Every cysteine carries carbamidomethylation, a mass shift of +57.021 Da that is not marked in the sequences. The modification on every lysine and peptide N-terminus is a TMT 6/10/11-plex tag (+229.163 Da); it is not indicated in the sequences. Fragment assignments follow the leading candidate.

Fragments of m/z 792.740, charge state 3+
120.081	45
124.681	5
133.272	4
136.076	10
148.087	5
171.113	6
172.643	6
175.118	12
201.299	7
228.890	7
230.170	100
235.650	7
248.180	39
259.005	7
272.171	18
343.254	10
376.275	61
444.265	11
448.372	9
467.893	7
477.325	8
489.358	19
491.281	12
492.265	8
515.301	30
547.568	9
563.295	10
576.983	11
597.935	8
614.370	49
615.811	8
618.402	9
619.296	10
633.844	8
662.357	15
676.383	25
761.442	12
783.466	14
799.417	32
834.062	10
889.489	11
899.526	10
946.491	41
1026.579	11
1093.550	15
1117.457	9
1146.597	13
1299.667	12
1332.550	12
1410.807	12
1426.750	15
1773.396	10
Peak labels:
175.118 y1+
272.171 y2+
563.295 y5+
662.357 y6+
799.417 y7+
946.491 y8+
1093.550 y9+
615.811 y10++
444.265 b2+
515.301 b3+
614.370 b4+
761.442 b5+
889.489 b6+
1146.597 b8+
120.081 immonium F
230.170 whole tag
Leading candidate: VDAVFQQEHFFHVFSGPR (prob. 0.99)
Modifications: only the fixed ones; Chemical formula: C109[13C]4H159N28[15N]O28; Intensity explained: 50%; Bond coverage: 13 of 17; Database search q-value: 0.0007; Species: Homo sapiens

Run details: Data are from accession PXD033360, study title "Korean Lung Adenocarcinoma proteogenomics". The sample was obtained from Homo sapiens. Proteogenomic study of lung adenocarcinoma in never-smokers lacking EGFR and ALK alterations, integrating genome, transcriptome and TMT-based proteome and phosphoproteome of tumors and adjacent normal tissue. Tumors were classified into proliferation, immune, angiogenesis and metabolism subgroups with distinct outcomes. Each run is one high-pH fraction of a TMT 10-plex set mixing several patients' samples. enzyme=trypsin. These are HCD spectra acquired on Q Exactive.